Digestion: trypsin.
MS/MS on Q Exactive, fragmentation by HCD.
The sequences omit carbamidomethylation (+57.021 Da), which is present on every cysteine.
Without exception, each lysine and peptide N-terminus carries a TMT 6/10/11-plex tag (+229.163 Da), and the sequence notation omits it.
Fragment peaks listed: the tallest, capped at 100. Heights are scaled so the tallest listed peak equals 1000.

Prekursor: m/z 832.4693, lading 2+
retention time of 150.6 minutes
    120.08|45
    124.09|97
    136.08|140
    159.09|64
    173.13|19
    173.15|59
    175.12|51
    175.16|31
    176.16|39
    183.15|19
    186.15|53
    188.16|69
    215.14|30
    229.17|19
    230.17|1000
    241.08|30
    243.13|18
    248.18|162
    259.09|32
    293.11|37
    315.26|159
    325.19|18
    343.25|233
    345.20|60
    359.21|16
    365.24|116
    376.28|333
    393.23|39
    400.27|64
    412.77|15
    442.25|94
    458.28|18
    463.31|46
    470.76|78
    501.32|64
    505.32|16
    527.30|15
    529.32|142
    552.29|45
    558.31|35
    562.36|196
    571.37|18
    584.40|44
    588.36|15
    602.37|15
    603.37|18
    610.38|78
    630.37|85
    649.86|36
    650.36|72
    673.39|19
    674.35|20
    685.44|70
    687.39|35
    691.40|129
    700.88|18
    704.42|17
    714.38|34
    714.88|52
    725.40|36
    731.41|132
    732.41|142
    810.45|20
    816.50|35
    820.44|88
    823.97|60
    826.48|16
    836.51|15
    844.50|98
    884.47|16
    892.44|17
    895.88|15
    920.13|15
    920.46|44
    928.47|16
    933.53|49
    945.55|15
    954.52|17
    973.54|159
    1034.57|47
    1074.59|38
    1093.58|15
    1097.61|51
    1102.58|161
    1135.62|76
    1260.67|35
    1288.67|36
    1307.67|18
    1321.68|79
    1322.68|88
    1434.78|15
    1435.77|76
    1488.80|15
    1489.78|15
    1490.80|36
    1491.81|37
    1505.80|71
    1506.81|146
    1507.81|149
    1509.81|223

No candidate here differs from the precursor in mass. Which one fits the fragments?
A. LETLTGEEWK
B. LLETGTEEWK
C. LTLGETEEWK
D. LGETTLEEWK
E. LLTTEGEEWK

LGETTLEEWK, option D.

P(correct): 0.99
Fragment matches: immonium W (159.09), tag ion (230.17), a1 (315.26), b1 (343.25), y1 (376.28), b2 (400.27), a3 (501.32), b3 (529.32), y2 (562.36), a4 (602.37), b4 (630.37), y3-H2O (673.39), y3 (691.40), b5 (731.41), a6 (816.50), y4 (820.44), b6 (844.50), y5 (933.53), a7 (945.55), b7 (973.54), y6 (1034.57), a8 (1074.59), b8 (1102.58), y7 (1135.62), a9 (1260.67), b9 (1288.67), y9 (1321.68), y9 M+1 (1322.68)